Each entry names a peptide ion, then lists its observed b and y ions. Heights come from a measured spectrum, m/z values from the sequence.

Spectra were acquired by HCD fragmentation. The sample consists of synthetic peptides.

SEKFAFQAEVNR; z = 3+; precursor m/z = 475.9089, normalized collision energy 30
173.092, 300 = b3++
175.119, 2100 = y1
194.619, 200 = y3++
217.082, 1200 = b2
259.140, 200 = y4++
282.145, 100 = b5++
289.162, 1300 = y2
294.659, 200 = y5++
345.177, 100 = b3
355.679, 400 = b6++
388.230, 4600 = y3
419.708, 400 = b7++
455.227, 100 = b8++
492.245, 700 = b4
517.273, 5898 = y4
563.282, 3601 = b5
588.310, 10000 = y5
605.322, 1200 = y10++
710.351, 2000 = b6
716.369, 1400 = y6
838.409, 300 = b7
863.437, 200 = y7
909.446, 100 = b8
934.474, 300 = y8

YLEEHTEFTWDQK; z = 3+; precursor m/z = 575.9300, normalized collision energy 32
147.113, 3635 = y1
275.171, 8638 = y2
277.155, 3635 = b2
390.198, 3635 = y3
576.278, 6362 = y4
596.275, 5908 = y9++
660.796, 2273 = y10++
672.299, 454 = b5
677.325, 4546 = y5
725.318, 8184 = y11++
773.346, 3635 = b6
781.860, 10000 = y12++
824.394, 4546 = y6
902.389, 1364 = b7
953.436, 3635 = y7
1049.457, 454 = b8
1054.484, 5908 = y8
1191.543, 1364 = y9

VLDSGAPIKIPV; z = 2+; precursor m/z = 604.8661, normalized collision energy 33
213.160, 1700 = b2
215.139, 10000 = y2
328.187, 800 = b3
328.223, 400 = y3
333.731, 200 = y6++
415.219, 100 = b4
456.318, 400 = y4
472.240, 100 = b5
543.277, 700 = b6
640.330, 300 = b7
666.455, 800 = y6
753.414, 600 = b8
881.509, 700 = b9
994.593, 2200 = b10
996.572, 700 = y10

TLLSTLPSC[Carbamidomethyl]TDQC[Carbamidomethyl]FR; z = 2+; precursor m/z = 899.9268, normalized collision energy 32
175.119, 400 = y1
215.139, 2900 = b2
322.187, 200 = y2
328.223, 1000 = b3
415.255, 200 = b4
482.218, 200 = y3
516.303, 200 = b5
585.737, 900 = y9++
610.277, 1400 = y4
642.279, 200 = y10++
725.304, 200 = y5
826.351, 300 = y6
986.382, 200 = y7
1073.414, 500 = y8
1170.467, 10000 = y9
1283.551, 900 = y10
1384.598, 600 = y11
1471.630, 700 = y12
1584.714, 200 = y13

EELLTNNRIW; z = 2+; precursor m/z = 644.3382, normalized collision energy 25
205.097, 1801 = y1
259.092, 4099 = b2
318.181, 500 = y2
372.177, 3501 = b3
402.212, 200 = y6++
458.754, 500 = y7++
474.282, 500 = y3
485.261, 600 = b4
485.751, 500 = b8++
515.296, 800 = y8++
542.293, 200 = b9++
586.308, 200 = b5
588.325, 1200 = y4
702.368, 3601 = y5
803.416, 10000 = y6
916.500, 4199 = y7
970.495, 600 = b8
1029.584, 2000 = y8
1083.579, 900 = b9

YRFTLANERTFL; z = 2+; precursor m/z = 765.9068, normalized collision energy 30
132.102, 822 = y1
279.170, 3562 = y2
320.172, 6304 = b2
380.218, 548 = y3
467.240, 1233 = b3
536.319, 6577 = y4
568.288, 1781 = b4
576.301, 8354 = b9++
626.825, 3152 = b10++
665.362, 1644 = y5
681.372, 2192 = b5
684.375, 1506 = y11++
700.359, 4109 = b11++
752.409, 2876 = b6
779.405, 2739 = y6
850.442, 6714 = y7
866.452, 2192 = b7
963.526, 2739 = y8
995.495, 5615 = b8
1064.573, 4385 = y9
1211.642, 10000 = y10

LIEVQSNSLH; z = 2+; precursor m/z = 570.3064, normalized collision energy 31
156.077, 6899 = y1
227.175, 6899 = b2
269.161, 600 = y2
343.167, 500 = y6++
356.218, 3401 = b3
392.701, 400 = y7++
455.286, 500 = b4
457.222, 200 = y8++
470.236, 1200 = y4
513.764, 300 = y9++
557.268, 4199 = y5
685.326, 3101 = y6
784.395, 4900 = y7
913.437, 10000 = y8
1026.521, 600 = y9

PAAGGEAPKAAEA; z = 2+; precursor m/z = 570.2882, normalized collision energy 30
169.097, 9502 = b2
219.098, 500 = y2
240.134, 5601 = b3
290.135, 600 = y3
297.156, 2300 = b4
361.172, 400 = y4
425.725, 1500 = b10++
461.243, 1200 = b11++
483.220, 2600 = b6
486.243, 700 = y11++
521.762, 400 = y12++
525.764, 2800 = b12++
554.257, 4700 = b7
586.320, 6401 = y6
657.357, 3000 = y7
779.405, 3301 = b9
786.399, 800 = y8
843.421, 1700 = y9
850.442, 1400 = b10
900.442, 6602 = y10
921.479, 1100 = b11
971.479, 10000 = y11
1042.516, 3701 = y12

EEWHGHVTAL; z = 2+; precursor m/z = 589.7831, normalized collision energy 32
132.102, 3999 = y1
203.139, 5098 = y2
259.092, 2200 = b2
304.187, 1300 = y3
367.701, 400 = y7++
388.659, 3799 = b6++
438.193, 3301 = b7++
445.172, 300 = b3
460.741, 800 = y8++
488.717, 4600 = b8++
524.236, 2200 = b9++
525.262, 400 = y9++
540.314, 600 = y5
582.231, 1500 = b4
597.336, 1500 = y6
639.252, 1899 = b5
734.394, 2700 = y7
776.311, 10000 = b6
875.379, 3000 = b7
920.474, 1400 = y8
976.427, 800 = b8
1047.464, 800 = b9

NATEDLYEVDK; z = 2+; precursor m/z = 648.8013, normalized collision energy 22
147.113, 300 = y1
186.087, 5698 = b2
262.140, 1300 = y2
287.135, 1300 = b3
361.208, 800 = y3
416.178, 500 = b4
490.251, 1200 = y4
531.205, 400 = b5
556.261, 1500 = y9++
591.780, 700 = y10++
644.289, 500 = b6
653.314, 2300 = y5
766.398, 1000 = y6
807.352, 200 = b7
881.425, 3301 = y7
936.395, 300 = b8
1010.468, 4900 = y8
1035.463, 200 = b9
1111.515, 10000 = y9
1182.552, 300 = y10